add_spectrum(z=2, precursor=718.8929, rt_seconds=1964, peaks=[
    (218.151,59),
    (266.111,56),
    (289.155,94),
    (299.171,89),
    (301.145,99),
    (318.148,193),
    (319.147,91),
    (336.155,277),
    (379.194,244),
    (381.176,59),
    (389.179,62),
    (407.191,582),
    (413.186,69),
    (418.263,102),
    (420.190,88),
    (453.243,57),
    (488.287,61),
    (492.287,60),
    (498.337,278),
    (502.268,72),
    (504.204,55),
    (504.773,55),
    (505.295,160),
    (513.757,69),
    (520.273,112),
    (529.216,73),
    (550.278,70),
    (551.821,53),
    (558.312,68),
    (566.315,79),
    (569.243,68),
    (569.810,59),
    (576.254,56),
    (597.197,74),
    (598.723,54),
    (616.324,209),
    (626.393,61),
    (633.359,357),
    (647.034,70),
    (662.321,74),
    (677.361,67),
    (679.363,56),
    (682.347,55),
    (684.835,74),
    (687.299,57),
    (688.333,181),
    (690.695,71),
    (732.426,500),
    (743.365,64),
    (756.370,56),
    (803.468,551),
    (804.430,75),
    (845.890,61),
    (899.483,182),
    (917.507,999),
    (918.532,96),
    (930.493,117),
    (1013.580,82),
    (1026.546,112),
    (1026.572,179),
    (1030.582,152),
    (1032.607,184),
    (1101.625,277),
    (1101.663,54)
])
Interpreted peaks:
ion	m/z
y2 +AK	218.151
y4 +SL	418.263
y5 +S	505.295
y6 +Q	633.359
y7 +V	732.426
y8 +A	803.468
y9 +N	917.507
y10 +I	1030.582
y11 +A	1101.625
b3 +ATY	336.155
b4 +A	407.191
b5 +I	520.273
b8 +NAV	804.430
y6-NH3	616.324
y9-H2O	899.483
y10-NH3	1013.580
b3-H2O	318.148
b4-H2O	389.179
b5-H2O	502.268
b7-NH3	688.333
a4	379.194
internal AIN	299.171
Suggested sequence: ATYAINAVQSSLAK (99%)
Theoretical neutral mass: 1435.7671 Da
Precursor mass error: +2.9 ppm
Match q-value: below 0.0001
Measured neutral mass: 1435.771 Da
Order taken from the database: A1-Y3, S11-L12, A13-K14

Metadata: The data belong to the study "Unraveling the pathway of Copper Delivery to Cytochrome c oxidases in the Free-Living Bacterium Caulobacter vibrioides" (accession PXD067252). Sample from Caulobacter vibrioides NA1000. Experimental condition: strain: NA1000; material: whole cells. Proteins were proteolysed with trypsin. Measured on timsTOF Pro.